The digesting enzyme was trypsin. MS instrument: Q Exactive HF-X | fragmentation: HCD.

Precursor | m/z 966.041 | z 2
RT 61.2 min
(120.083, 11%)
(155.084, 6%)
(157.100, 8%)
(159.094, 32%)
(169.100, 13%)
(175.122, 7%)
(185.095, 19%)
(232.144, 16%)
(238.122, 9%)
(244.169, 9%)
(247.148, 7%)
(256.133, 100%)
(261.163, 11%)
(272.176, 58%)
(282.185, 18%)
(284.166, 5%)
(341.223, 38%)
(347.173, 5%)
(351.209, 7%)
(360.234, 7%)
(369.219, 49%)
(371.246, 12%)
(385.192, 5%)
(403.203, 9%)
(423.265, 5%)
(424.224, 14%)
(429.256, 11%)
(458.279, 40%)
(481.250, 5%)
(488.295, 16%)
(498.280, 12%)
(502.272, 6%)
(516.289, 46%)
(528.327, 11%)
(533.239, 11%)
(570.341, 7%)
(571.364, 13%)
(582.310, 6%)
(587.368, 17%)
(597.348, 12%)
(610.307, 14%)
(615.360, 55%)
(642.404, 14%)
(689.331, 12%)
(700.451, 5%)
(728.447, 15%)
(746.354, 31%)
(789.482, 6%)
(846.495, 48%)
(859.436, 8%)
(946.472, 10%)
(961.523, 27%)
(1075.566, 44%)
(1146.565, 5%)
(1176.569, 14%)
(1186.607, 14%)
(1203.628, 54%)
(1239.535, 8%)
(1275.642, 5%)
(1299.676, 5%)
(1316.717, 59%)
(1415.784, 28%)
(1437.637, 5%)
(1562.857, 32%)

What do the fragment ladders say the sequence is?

Precursor: m/z 966.041; charge: 2+; neutral mass: 1930.067 Da.

The y ladder begins at 19.018 (water plus a proton) and is read from the C-terminus:
y1 175.122: +156.104 = R
y2 272.176: +97.054 = P
y3 371.246: +99.070 = V
y4 458.279: +87.033 = S
y5 571.364: +113.085 = L/I
y6 642.404: +71.040 = A
y8 846.495: +204.091 = a gap that may be F + G (this step gives no order)
y9 961.523: +115.028 = maybe D
y10 1075.566: +114.043 = N
y11 1203.628: +128.062 = Q
y12 1316.717: +113.089 = L/I
y13 1415.784: +99.067 = V
y14 1562.857: +147.073 = F
Taking the last y ion from MH+ leaves 368.22 = residues not identified by this step

The b series goes from the N-terminus, and its starting value is a proton (1.007):
b2 185.095: +184.088 = a gap that may be P + S (this step gives no order)
b3 256.133: +71.038 = A
b4 369.219: +113.086 = L/I
b5 516.289: +147.070 = F
b6 615.360: +99.071 = V
b7 728.447: +113.087 = L/I

That gives (184.088 Da)ALFVLQN(115.028 Da)(204.091 Da)ALSVPR; these steps do not settle the rest. Each L may be isoleucine.

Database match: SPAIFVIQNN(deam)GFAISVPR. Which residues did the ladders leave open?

184.088: SP, 184.085 by calculation
115.028: N(deam), 115.027 by calculation
204.091: GF, 204.090 by calculation
Whole peptide: calculated 1930.031 Da, measured 1930.067.

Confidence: 99%
Peak labels:
  256.133 b3
  1316.717 y12
  272.176 y2
  615.360 b6
  1203.628 y11
  369.219 b4
  846.495 y8
  516.289 b5
  1075.566 y10
  458.279 y4
  341.223 a4
  1562.857 y14
  1415.784 y13
  961.523 y9
  185.095 b2
  282.185 internal PAI
  587.368 a6
  488.295 a5
  728.447 b7
  1186.607 y11-NH3
  642.404 y6
  571.364 y5
  169.100 internal PA
  597.348 b6-H2O
  371.246 y3
  498.280 b5-H2O
  429.256 internal PAIF
  528.327 internal PAIFV
  120.083 immonium F
  261.163 internal IF
  238.122 b3-H2O
  157.100 a2
  175.122 y1
  351.209 b4-H2O
  360.234 internal IFV
  247.148 internal FV
  284.166 internal SVP
  700.451 a7